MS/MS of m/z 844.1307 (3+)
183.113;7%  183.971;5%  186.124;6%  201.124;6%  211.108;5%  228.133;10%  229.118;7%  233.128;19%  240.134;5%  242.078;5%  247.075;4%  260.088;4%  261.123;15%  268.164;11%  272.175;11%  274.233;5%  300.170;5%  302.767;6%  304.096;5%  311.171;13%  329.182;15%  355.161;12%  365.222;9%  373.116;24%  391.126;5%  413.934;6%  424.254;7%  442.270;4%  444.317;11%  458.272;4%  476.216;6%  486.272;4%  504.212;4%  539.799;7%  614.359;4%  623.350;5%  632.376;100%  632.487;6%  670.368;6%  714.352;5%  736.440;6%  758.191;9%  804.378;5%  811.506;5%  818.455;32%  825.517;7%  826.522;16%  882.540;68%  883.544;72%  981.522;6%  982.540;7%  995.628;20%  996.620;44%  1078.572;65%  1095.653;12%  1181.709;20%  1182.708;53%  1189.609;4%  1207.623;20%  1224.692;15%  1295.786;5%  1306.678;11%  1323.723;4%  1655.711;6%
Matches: {"INTILK[+57.0215]AANVEVEPYWPGLFAK": "70%"}
Observed mass: 2529.370 Da
Marked peaks:
  183.113 y3(2+)
  201.124 y2-NH3
  211.108 b2-NH3
  228.133 b2
  229.118 int. VE
  233.128 int. PY-CO
  261.123 int. PY
  268.164 y5(2+)
  311.171 b3-H2O
  329.182 b3
  365.222 y3
  424.254 b4-H2O
  442.270 b4
  486.272 int. PGLFA
  539.799 y9(2+)
  632.376 y6
  811.506 b7
  818.455 y7
  882.540 b8
  883.544 b8 iso1
  981.522 y8
  1078.572 y9
  1095.653 b10
  1189.609 y10-H2O
  1207.623 y10
  1224.692 b11
  1306.678 y11

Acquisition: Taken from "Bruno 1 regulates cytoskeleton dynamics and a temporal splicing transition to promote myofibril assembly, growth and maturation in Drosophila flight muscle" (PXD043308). The sample was prepared from Drosophila melanogaster. The sample: material: flight muscle. Digestion was done with trypsin. Spectra from Q Exactive HF, fragmentation method HCD.